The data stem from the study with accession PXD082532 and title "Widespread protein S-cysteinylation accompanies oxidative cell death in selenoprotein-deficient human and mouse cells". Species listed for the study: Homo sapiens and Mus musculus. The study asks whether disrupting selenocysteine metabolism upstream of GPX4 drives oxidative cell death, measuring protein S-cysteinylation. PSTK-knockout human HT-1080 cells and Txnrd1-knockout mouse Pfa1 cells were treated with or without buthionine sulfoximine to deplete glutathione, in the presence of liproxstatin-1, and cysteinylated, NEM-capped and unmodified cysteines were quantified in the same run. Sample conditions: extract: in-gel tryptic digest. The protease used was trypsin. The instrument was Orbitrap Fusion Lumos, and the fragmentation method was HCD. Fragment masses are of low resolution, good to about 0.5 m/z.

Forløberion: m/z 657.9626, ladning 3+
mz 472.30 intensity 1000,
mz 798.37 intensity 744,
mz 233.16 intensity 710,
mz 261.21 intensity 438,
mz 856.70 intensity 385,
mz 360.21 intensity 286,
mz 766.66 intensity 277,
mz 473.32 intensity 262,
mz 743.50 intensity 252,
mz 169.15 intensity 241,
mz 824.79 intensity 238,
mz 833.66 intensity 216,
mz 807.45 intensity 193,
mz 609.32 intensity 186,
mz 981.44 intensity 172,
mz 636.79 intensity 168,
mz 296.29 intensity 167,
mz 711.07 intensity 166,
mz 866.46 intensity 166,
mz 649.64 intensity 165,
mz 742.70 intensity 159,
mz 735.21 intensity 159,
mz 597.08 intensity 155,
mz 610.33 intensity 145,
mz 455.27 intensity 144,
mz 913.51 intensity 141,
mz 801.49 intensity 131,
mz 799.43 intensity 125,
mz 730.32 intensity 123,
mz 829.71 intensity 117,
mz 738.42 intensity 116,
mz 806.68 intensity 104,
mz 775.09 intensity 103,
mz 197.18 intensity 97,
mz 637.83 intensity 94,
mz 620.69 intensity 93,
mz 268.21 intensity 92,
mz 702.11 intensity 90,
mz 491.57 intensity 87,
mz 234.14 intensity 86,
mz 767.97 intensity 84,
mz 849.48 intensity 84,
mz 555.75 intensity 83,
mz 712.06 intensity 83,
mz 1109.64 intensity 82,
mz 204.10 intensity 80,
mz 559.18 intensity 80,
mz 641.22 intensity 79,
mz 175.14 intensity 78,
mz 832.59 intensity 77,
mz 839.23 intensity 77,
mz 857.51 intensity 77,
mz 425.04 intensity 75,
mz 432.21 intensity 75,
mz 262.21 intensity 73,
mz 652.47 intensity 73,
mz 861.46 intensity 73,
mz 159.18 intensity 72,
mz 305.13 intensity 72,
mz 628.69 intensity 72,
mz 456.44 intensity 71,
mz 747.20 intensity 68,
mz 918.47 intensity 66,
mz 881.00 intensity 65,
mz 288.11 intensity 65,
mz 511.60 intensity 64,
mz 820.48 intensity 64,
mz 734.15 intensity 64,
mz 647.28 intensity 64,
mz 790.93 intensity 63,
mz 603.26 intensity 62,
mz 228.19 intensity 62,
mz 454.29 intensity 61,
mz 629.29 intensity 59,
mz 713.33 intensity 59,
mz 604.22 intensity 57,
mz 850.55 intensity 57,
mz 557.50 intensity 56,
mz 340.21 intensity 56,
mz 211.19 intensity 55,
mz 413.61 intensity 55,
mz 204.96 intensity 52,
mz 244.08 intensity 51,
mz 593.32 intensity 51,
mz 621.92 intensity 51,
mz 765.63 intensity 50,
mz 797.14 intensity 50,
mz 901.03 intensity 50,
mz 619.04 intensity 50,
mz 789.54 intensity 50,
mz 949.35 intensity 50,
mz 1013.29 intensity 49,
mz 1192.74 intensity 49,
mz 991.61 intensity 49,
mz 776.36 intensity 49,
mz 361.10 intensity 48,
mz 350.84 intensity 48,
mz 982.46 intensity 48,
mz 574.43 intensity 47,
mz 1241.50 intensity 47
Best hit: M[Oxidation]LVQC[Nethylmaleimide]M[Oxidation]QDQEHPSIR (very high)
Modified residues: oxidation on M1, N-ethylmaleimide on C5 and oxidation on M6 | Calculated monoisotopic mass: 1970.8649 Da | Precursor error: +0.6 ppm | Order taken from the database: M1-L2, Q4-M6, P12-I14
Peak annotations:
ion	m/z
y1	175.14
a2	233.16
b2	261.21
b3	360.21
b3+i	361.10
y4-H2O	454.29
y4-NH3	455.27
y4	472.30
y4+i	473.32
y8^2	491.57
y9^2	555.75
y5	609.32
y6	738.42
y7-NH3	849.48
y7-NH3+i	850.55
y13^2	856.70
y7	866.46
y8	981.44
y8+i	982.46
y9	1109.64